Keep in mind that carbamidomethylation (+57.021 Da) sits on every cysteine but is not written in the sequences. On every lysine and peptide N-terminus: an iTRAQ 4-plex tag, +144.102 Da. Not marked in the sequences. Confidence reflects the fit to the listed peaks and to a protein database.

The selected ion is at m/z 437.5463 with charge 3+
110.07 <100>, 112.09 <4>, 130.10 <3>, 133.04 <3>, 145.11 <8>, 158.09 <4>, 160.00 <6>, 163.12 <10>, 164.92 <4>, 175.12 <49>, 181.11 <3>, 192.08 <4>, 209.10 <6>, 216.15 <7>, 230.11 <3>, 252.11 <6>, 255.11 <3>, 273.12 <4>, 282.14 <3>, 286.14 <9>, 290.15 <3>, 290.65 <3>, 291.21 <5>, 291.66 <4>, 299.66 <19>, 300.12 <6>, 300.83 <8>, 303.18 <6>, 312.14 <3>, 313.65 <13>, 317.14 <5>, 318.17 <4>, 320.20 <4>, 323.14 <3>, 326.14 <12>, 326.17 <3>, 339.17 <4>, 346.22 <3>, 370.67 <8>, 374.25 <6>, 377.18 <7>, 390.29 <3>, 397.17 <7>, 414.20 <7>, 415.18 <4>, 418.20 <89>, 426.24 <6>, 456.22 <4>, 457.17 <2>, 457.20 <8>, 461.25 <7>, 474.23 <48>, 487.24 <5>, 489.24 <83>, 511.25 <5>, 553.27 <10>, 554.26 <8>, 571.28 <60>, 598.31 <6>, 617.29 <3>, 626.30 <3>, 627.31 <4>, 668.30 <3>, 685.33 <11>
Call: ASN[+0.9840]AHNPPSDR (99%)
PTMs: deamidation on N3; Chemical formula: C50[13C]3H83N18[15N]O20; Monoisotopic mass: 1309.6133 Da; Precursor mass error: +2.9 ppm; Backbone bonds with an ion: 10 of 10; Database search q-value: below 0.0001; From protein: Monocarboxylate transporter 2 (Slc16a7, O70451); Position in protein: 468-478; Taxon: Mus musculus; Observed mass: 1309.617 Da; Order taken from the database: none
Fragment ions: 175.12 is y1; 290.15 is y2; 377.18 is y3; 474.23 is y4; 571.28 is y5; 286.14 is y5++; 685.33 is y6; 216.15 is b1; 303.18 is b2; 418.20 is b3; 489.24 is b4; 626.30 is b5; 313.65 is b5++; 370.67 is b6++; 158.09 is y1-NH3; 273.12 is y2-NH3; 456.22 is y4-H2O; 457.20 is y4-NH3; 553.27 is y5-H2O; 554.26 is y5-NH3; 668.30 is y6-NH3; 461.25 is a4; 598.31 is a5; 181.11 is internal-AH-CO; 209.10 is internal-AH; 252.11 is internal-HN; 282.14 is internal-PPS; 300.12 is internal-PSD; 323.14 is internal-AHN; 397.17 is internal-PPSD; 110.07 is H immonium; 112.09 is R-NH3 immonium; 145.11 is intact tag

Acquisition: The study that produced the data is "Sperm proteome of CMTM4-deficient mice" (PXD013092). Source species: Mus musculus. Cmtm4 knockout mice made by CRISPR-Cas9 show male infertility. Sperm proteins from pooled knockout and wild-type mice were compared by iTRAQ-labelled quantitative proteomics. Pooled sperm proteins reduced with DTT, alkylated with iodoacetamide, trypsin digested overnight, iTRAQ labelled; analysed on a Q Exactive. Sample conditions: material: sperm; itraq mix: Cmtm4 knockout and wild type. The protease used was trypsin. MS instrument: Q Exactive.